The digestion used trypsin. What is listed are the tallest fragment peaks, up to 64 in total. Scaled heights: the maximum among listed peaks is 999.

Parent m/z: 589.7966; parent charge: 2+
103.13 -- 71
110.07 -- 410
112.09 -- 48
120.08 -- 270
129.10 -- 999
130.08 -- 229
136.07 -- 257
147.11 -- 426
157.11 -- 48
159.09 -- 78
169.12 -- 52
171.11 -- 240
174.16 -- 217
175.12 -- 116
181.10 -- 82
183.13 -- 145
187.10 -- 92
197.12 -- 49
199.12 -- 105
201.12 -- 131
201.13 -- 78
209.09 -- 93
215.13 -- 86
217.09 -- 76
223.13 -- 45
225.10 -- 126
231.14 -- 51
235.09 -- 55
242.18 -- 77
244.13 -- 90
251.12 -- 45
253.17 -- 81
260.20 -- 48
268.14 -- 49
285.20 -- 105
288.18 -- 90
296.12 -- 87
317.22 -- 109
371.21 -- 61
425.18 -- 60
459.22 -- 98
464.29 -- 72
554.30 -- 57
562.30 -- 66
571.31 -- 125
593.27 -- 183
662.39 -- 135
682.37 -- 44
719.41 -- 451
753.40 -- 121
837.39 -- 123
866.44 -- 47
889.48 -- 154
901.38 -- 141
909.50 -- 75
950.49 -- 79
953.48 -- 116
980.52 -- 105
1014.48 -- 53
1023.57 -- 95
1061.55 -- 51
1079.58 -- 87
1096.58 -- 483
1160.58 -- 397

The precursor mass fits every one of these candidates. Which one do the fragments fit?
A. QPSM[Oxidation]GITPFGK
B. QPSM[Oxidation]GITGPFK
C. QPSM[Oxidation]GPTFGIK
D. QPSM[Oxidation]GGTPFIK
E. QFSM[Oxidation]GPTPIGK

Best fit: C
b and y ions with a match: 4 for A, 4 for B, 7 for C, 5 for D and 1 for E.

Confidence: near certain, 99%
What each peak is: 260.20 (y2), 317.22 (y3), 464.29 (y4), 662.39 (y6), 719.41 (y7), 866.44 (y8), 953.48 (y9), 889.48 (y9-CH4SO), 209.09 (b2-NH3), 296.12 (b3-NH3), 901.38 (b9-H2O), 1014.48 (b10-H2O), 120.08 (immonium F)